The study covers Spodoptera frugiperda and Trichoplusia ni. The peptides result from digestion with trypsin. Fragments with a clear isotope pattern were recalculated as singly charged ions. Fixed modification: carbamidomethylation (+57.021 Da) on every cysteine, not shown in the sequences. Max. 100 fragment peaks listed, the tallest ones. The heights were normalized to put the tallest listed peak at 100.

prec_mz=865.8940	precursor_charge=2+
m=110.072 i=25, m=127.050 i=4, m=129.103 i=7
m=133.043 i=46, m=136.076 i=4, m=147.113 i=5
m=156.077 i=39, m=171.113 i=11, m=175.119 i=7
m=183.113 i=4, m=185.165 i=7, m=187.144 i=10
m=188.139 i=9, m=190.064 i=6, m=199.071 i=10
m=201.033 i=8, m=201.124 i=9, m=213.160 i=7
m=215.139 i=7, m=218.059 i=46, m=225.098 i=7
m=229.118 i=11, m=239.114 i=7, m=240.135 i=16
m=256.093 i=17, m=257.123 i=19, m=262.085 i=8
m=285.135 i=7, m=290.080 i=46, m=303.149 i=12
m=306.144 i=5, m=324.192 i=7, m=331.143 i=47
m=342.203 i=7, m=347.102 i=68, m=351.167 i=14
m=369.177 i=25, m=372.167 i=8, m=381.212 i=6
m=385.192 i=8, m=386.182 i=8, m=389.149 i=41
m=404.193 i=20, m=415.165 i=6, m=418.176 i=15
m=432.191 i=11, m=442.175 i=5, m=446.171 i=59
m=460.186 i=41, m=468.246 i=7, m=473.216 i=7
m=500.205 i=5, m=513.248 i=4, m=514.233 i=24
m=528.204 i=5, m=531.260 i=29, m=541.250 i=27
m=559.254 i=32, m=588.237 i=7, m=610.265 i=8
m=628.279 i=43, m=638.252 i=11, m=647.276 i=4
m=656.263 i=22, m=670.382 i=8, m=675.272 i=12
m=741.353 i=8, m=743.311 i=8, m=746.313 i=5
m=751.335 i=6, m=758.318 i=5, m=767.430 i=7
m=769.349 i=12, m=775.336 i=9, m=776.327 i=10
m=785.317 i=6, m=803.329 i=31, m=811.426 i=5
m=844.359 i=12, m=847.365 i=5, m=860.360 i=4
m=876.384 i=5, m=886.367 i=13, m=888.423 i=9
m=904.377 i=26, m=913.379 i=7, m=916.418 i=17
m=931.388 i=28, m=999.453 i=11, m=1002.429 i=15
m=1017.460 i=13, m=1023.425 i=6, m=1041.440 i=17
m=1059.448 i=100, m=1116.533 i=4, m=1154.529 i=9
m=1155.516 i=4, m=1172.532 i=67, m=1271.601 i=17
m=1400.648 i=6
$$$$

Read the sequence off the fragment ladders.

Taking the precursor at m/z 865.8940 with its charge of 2+, we get a neutral mass of 1729.773 Da.

y series | from C-terminus | start H2O + H+ (19.018):
y1 156.077: +137.059 = H
y2 257.123: +101.046 = T
y3 404.193: +147.070 = F
y4 541.250: +137.057 = H
y5 628.279: +87.029 = S
y6 743.311: +115.032 = D
y7 844.359: +101.048 = T
y8 931.388: +87.029 = S
y9 1002.429: +71.041 = A
y10 1059.448: +57.019 = G
y11 1172.532: +113.084 = L/I
y12 1271.601: +99.069 = V
y13 1400.648: +129.047 = E
Intact peptide (MH+) less the final y ion: 330.13 = residues not identified by this step

b-ion ladder, read starting at the N-terminus, from a single proton (1.007):
b2 171.113: +170.106 = possibly A + V, or G + L/I
b3 331.143: +160.030 = C(+57.02)
b4 460.186: +129.043 = E
b5 559.254: +99.068 = V

Combined: <170.106>CEVLGASTDSHFTH. These steps give only the mass of each gap. Read L as L or I.

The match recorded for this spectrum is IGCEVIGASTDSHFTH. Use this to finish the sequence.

- IG: calculated 170.106, observed 170.106
Total: 1729.773 Da calculated, 1729.773 Da from the precursor.

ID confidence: 0.99
What each peak is: 156.077 = y1; 257.123 = y2; 404.193 = y3; 541.250 = y4; 628.279 = y5; 743.311 = y6; 844.359 = y7; 931.388 = y8; 1002.429 = y9; 1059.448 = y10; 1172.532 = y11; 1271.601 = y12; 1400.648 = y13; 171.113 = b2; 331.143 = b3; 460.186 = b4; 559.254 = b5; 239.114 = y2-H2O; 386.182 = y3-H2O; 913.379 = y8-H2O; 1041.440 = y10-H2O; 1154.529 = y11-H2O; 442.175 = b4-H2O; 303.149 = a3; 432.191 = a4; 531.260 = a5; 324.192 = internal EVI-H2O; 342.203 = internal EVI; 347.102 = internal GCE; 372.167 = internal SHF; 389.149 = internal CEV; 446.171 = internal GCEV; 473.216 = internal SHFT; 110.072 = immonium H; 133.043 = immonium C(cam)